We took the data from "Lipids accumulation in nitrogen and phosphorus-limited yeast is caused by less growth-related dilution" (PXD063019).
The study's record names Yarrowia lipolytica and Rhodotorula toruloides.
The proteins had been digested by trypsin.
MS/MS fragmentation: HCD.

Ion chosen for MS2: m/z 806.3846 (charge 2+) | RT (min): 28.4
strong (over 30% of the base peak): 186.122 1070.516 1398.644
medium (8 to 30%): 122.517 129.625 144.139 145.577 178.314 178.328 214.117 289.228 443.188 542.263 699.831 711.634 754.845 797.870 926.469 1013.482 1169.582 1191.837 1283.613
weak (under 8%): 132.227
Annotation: {"y7": 926.469, "y8 +S": 1013.482, "y9 +G": 1070.516, "y10 +V": 1169.582, "y11 +N": 1283.613, "y12 +D": 1398.644, "y12 2+": 699.831, "b2 +NV": 214.117, "b4 +DN": 443.188, "b5 +V": 542.263, "a2": 186.122, "precursor-NH3 2+": 797.870}
Sequences that fit: {"NVDNVGSNQMHQIR": "good"}
Chemical formula: C64H106N24O23S
Precursor error: -2.3 ppm
Intensity explained: 75%
Bonds covered: 6 of 13
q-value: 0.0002
Residues whose order the peaks leave open: N1-V2, N8-R14